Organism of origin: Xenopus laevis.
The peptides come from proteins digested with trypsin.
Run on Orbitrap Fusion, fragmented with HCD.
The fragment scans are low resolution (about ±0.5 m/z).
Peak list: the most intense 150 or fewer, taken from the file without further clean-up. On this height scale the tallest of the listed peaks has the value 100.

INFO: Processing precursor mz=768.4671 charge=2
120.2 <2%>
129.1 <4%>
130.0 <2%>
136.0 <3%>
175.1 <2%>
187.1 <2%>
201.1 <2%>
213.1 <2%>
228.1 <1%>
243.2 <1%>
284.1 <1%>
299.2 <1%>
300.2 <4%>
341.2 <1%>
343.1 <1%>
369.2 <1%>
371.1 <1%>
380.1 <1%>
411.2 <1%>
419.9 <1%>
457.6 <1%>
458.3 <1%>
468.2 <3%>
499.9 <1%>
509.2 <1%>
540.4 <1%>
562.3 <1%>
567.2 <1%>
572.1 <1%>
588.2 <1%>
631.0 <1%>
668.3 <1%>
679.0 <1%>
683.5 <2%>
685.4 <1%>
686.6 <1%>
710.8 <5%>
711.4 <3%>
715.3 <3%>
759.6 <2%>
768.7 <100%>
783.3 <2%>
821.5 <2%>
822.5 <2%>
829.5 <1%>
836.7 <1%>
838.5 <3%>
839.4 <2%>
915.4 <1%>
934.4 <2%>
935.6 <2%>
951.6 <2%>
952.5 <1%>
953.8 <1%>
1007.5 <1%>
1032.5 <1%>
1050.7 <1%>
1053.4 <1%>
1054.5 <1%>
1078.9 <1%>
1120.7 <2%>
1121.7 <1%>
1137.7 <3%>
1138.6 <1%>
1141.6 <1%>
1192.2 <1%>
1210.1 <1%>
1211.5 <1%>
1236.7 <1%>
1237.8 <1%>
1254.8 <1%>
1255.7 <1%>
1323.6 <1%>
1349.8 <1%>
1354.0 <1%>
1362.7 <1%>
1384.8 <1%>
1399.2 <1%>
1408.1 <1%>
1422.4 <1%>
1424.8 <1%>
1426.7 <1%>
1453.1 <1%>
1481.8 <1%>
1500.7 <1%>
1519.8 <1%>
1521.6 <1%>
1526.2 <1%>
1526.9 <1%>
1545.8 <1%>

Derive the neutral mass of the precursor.
M = (m/z − 1.00728) × 2 = 1534.920 Da.

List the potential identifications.
  DALVSVLPTIRVPR, 0.99

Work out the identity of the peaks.
300.2 -> b3 | 711.4 -> y13^2+ | 468.2 -> b5-H2O | 1137.7 -> y10 | 838.5 -> y7 | 759.6 -> parent-H2O^2+ | 187.1 -> b2 | 951.6 -> y8 | 175.1 -> y1 | 839.4 -> y7 isotope | 952.5 -> y8 isotope | 1236.7 -> y11 | 1237.8 -> y11 isotope | 458.3 -> a5 | 1138.6 -> y10 isotope | 419.9 -> y7^2+ | 1050.7 -> y9 | 509.2 -> y4-H2O | 1349.8 -> y12

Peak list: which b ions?
b2 and b3.

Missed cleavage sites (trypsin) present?
1 altogether: after R11.

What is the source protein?
Ubiquitin carboxyl-terminal hydrolase (usp5.S, A0A8J0T4P2), residues 6 to 19; number of other genes with the same peptide: 1.